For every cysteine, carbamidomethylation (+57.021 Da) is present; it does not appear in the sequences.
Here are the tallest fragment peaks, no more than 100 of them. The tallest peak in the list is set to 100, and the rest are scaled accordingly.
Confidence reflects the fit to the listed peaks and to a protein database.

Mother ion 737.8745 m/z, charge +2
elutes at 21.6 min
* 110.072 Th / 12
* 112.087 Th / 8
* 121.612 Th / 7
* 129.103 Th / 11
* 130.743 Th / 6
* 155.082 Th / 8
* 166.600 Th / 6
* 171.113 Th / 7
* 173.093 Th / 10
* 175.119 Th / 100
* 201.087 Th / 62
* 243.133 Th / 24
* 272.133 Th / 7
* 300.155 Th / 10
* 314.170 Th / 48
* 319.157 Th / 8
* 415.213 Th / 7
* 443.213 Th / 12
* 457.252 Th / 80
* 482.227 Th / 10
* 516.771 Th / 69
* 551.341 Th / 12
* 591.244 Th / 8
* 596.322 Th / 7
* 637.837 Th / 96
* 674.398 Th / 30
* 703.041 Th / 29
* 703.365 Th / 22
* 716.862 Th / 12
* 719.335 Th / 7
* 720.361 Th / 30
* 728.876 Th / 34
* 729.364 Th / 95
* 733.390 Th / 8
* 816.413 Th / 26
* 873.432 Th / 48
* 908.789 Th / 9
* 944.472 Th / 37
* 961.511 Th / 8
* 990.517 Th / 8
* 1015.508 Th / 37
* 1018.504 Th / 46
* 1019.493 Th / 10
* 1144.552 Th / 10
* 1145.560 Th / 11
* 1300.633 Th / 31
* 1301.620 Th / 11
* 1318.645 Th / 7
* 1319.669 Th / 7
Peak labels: 175.119: y1 +R; 457.252: y4 +PAN; 961.511: y9; 516.771: y10(2+) +A; 637.837: y12(2+) +LE; 201.087: b2 +AE; 314.170: b3 +L; 443.213: b4 +E; 1018.504: b10; 1300.633: b13 +PAN; 272.133: y2-17; 596.322: y5-17; 816.413: y7-17; 873.432: y8-17; 944.472: y9-17; 1015.508: y10-17; 1144.552: y11-17; 173.093: a2; 728.876: precursor-18(2+); 729.364: precursor-17(2+); 243.133: internal EL; 112.087: immonium R-17; 1145.560: y11-17 iso1
Proposed peptide: AELEAAGGYRPANR (confidence 90%)
Calculated mass: 1473.7324 Da | Matched intensity: 75% | Bond coverage: 6 of 13 | Protein match: Dihydroxy-acid dehydratase (ilvD, Q0RAS3) | Position in protein: 559-572 | Order taken from the database: A1-E2, A6-R10, P11-N13

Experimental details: The sample originates from Frankia alni ACN14a. The peptides come from proteins digested with trypsin. The experiment used Q Exactive as its mass spectrometer.